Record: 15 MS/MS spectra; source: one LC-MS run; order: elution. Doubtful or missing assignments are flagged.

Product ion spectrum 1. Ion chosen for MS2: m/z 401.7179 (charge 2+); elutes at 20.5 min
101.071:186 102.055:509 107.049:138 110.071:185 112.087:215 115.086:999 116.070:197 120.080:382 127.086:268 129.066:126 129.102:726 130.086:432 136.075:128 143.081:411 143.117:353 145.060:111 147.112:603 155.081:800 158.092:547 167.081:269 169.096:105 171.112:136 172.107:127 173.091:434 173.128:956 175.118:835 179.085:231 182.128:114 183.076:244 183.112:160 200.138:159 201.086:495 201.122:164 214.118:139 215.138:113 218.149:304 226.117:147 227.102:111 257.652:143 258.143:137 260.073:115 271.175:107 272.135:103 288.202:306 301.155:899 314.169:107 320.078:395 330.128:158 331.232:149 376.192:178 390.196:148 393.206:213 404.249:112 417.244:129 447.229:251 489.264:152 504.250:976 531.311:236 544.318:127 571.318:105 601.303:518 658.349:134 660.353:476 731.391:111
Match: AAEAELAK
Chance of being right: 95%
Identified fragments:
mz,ion
147.11,y1
218.15,y2
331.23,y3
531.31,y5
660.35,y6
731.39,y7
143.08,b2
129.10,y1-H2O
130.09,y1-NH3
200.14,y2-H2O
201.12,y2-NH3
115.09,a2
393.21,p-NH3^2
314.17,internal-AEL
330.13,internal-EAE
102.06,immonium E

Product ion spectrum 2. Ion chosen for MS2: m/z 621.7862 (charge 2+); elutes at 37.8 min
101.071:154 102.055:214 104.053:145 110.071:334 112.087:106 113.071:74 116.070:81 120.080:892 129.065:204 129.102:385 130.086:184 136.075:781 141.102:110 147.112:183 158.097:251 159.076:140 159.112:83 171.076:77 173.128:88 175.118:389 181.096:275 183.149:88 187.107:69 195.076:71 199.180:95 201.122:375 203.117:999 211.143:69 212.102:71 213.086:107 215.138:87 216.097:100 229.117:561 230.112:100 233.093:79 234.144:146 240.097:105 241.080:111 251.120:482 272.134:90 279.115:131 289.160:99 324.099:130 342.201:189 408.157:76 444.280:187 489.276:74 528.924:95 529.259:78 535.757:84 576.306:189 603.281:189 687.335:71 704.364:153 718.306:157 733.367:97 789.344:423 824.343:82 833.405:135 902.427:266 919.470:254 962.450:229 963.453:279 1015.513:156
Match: YC[Carbamidomethyl]SVDSSPLSK
Chance of being right: 80%
Identified fragments:
mz,ion
147.11,y1
234.14,y2
444.28,y4
733.37,y7
919.47,y9
324.10,b2
129.10,y1-H2O
130.09,y1-NH3
136.08,immonium Y

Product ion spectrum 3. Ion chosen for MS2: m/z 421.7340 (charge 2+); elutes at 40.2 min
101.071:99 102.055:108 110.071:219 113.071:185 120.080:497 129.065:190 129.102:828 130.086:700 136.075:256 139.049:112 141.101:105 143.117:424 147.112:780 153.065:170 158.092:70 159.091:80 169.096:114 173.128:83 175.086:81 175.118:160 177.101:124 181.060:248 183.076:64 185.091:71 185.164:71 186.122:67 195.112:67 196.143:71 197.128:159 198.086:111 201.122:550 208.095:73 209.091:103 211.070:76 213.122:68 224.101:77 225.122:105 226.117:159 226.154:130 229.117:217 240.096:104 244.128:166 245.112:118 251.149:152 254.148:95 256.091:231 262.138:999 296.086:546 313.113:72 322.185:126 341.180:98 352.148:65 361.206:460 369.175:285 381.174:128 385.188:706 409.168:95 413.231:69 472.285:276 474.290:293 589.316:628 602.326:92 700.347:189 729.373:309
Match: QELLPDK
Chance of being right: 50%
Identified fragments:
mz,ion
147.11,y1
262.14,y2
472.29,y4
129.10,y1-H2O
130.09,y1-NH3
244.13,y2-H2O
245.11,y2-NH3
341.18,y3-H2O
240.10,b2-H2O
101.07,a1
102.06,immonium E

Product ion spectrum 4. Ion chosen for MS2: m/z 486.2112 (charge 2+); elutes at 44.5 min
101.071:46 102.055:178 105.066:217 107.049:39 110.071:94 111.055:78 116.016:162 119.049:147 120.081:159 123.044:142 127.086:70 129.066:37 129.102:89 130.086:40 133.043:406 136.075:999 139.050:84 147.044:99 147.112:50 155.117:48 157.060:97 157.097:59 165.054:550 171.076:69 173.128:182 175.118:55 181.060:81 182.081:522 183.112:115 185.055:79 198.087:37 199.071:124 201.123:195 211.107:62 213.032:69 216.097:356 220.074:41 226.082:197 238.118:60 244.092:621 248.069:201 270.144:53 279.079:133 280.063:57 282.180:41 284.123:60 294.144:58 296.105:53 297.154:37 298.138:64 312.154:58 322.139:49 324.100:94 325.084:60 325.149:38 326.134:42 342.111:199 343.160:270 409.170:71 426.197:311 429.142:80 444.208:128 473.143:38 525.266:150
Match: unidentified

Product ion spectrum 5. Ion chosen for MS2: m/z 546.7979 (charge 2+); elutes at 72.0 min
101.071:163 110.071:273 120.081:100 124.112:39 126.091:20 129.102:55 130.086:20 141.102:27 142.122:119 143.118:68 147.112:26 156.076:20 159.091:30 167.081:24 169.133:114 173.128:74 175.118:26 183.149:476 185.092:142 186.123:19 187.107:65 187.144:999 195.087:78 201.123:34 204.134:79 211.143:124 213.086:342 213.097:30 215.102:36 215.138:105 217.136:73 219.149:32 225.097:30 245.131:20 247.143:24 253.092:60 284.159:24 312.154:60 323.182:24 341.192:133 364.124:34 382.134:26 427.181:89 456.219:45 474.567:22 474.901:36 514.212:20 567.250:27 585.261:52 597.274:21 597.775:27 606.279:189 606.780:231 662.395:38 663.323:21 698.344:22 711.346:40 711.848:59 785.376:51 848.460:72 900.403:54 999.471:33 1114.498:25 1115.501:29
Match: none found
A peptide near this m/z would explain some peaks: TIPLPDVDSIEDHGK (3+, m/z 545.95): y1 147.11, y2 204.13, b2 215.14, y3 341.19, y4 456.22, y5 585.26, y6 698.34, y7 785.38, y8 900.40, y9 999.47, y10 1114.50

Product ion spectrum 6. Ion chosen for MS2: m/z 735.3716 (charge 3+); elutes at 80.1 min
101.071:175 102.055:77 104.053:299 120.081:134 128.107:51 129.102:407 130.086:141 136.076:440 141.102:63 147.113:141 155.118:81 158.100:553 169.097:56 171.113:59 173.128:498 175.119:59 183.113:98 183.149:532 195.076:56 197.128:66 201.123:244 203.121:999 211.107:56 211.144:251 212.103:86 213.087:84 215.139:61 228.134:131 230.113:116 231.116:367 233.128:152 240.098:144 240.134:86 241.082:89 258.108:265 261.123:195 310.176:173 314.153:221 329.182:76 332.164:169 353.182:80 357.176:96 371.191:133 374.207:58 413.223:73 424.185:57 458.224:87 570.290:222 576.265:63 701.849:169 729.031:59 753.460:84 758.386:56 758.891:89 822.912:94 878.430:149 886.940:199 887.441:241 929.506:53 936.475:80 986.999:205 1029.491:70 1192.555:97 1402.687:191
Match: unassigned

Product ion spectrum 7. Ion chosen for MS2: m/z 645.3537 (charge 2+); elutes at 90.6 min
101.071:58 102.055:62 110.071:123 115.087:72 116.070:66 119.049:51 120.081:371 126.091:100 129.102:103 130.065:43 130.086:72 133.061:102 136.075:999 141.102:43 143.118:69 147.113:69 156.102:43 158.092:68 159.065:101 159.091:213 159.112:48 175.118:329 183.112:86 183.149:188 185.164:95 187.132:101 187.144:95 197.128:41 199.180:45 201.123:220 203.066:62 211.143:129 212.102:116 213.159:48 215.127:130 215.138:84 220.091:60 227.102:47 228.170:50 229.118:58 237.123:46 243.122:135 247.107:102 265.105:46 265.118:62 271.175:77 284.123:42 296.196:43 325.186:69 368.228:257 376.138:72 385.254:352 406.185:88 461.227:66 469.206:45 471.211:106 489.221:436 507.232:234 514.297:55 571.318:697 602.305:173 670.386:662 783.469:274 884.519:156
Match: not identified

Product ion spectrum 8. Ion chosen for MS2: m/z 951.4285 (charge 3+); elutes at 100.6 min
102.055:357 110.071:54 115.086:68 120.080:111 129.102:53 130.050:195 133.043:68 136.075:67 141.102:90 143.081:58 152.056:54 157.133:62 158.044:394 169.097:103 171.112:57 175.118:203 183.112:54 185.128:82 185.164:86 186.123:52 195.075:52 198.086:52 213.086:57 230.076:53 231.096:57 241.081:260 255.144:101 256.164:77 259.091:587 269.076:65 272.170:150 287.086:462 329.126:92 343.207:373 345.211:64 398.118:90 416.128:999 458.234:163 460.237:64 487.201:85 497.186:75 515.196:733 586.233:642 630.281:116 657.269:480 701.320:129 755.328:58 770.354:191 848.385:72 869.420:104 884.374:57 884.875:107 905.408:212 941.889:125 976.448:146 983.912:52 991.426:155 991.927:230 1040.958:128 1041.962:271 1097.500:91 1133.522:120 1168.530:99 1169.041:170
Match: no peptide assigned

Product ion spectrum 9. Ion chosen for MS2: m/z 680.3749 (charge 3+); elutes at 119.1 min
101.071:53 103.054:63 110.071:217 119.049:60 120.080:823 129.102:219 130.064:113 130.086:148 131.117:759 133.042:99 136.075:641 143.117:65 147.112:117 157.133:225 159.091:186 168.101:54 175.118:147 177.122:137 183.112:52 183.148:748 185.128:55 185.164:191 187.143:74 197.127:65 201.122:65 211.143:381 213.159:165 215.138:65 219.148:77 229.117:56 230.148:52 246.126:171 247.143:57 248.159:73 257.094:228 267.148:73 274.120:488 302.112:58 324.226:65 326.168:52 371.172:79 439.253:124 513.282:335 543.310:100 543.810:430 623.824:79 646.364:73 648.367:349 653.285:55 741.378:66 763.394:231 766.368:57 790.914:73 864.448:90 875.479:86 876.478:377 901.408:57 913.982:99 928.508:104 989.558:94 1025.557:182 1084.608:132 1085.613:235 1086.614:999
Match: IVVFVGSPIDHLNSAELTK
Chance of being right: 90%
Identified fragments:
mz,ion
147.11,y1
248.16,y2
875.48,y8
741.38,y14^2
790.91,y15^2
864.45,y16^2
913.98,y17^2
213.16,b2
129.10,y1-H2O
130.09,y1-NH3
230.15,y2-H2O
543.31,y5-H2O
185.16,a2
326.17,internal-PID
110.07,immonium H
120.08,immonium F

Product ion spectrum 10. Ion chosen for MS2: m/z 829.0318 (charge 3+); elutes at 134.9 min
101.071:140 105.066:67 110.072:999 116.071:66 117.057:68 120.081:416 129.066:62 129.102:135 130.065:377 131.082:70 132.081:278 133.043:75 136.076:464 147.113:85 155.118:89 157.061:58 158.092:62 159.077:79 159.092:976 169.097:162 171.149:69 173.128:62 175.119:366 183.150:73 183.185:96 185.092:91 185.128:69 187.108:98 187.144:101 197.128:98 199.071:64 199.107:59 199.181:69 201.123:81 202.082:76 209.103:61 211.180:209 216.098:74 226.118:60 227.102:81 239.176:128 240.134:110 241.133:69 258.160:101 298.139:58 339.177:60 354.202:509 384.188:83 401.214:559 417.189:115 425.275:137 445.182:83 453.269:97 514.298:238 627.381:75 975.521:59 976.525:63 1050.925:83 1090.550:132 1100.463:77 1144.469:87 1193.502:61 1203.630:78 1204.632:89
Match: not identified

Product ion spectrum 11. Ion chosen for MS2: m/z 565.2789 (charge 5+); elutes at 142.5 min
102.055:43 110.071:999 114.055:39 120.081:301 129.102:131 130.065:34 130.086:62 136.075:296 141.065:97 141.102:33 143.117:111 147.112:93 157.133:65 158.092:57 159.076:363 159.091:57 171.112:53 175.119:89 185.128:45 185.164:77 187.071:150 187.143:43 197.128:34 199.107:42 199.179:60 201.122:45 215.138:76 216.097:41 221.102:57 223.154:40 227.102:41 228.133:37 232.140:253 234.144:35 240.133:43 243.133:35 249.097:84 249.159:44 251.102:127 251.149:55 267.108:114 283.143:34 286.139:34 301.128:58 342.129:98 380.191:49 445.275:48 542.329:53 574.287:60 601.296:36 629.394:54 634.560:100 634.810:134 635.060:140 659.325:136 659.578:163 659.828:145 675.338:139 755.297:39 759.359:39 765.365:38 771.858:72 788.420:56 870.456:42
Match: unknown

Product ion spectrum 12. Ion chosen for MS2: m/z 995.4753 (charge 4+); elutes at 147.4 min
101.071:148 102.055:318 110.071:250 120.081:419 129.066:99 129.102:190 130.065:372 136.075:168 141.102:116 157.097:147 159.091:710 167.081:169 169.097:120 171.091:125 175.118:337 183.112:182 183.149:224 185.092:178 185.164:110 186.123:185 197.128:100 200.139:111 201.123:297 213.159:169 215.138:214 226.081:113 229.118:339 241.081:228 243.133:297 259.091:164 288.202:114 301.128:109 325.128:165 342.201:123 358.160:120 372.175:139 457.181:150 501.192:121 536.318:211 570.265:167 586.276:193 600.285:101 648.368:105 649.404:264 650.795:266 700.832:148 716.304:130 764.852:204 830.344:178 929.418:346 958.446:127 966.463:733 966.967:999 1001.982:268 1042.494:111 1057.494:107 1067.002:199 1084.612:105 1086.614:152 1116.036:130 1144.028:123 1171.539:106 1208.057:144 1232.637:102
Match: none found

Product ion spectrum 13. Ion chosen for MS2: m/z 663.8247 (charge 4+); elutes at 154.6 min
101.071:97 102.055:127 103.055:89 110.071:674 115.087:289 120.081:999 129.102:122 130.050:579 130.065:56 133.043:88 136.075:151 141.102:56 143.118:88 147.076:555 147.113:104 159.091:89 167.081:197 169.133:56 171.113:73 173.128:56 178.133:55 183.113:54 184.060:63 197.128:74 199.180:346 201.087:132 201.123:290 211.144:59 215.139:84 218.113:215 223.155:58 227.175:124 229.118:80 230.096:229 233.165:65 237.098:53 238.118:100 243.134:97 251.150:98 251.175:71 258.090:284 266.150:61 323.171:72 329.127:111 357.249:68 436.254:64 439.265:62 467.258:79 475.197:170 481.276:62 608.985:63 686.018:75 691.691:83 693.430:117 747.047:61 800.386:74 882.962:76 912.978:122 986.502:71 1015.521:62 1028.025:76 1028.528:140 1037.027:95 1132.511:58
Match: none found

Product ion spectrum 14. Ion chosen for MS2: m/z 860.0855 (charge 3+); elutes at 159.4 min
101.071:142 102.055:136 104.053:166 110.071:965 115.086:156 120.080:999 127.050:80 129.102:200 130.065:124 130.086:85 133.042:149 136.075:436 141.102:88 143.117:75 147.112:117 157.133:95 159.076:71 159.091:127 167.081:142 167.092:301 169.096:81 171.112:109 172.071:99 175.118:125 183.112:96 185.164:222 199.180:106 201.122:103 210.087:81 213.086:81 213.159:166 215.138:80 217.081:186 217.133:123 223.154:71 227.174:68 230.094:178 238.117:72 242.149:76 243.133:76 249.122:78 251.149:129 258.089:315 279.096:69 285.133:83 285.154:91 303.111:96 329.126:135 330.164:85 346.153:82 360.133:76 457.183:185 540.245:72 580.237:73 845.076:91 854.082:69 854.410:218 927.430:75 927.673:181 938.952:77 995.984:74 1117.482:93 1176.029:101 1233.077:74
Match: none found

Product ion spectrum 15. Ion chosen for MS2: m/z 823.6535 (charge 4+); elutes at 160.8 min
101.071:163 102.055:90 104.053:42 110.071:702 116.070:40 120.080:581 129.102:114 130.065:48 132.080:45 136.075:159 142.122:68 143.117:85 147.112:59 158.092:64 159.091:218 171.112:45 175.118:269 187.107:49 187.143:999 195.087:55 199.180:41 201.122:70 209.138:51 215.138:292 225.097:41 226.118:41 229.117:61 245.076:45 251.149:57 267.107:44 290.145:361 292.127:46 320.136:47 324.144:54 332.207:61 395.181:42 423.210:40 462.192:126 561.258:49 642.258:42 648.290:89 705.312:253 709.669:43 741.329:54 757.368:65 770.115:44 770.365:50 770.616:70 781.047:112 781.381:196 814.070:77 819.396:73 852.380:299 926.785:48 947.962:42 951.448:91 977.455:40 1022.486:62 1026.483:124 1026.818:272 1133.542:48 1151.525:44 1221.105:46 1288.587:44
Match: none found

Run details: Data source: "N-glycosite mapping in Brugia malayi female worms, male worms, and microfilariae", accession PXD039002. Sample: Brugia malayi. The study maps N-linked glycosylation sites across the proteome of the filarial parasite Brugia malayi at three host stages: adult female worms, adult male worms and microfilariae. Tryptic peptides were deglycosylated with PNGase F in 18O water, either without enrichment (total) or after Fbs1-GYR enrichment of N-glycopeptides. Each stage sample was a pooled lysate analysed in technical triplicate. Worm lysis in SDS/DTT, FASP trypsin digestion, optional Fbs1-GYR N-glycopeptide enrichment, PNGase F deglycosylation in 18O water; nanoLC C18 (Aurora 25 cm) 180 min gradient, Q Exactive, top-10 stepped-energy HCD, technical triplicates. Sample details: material: microfilariae; time: microfilariae; treatment: PNGase F deglycosylation in 18O water; extract: total tryptic peptides (no enrichment). Proteolysis was carried out with trypsin. Instrument: Q Exactive (fragmentation by HCD).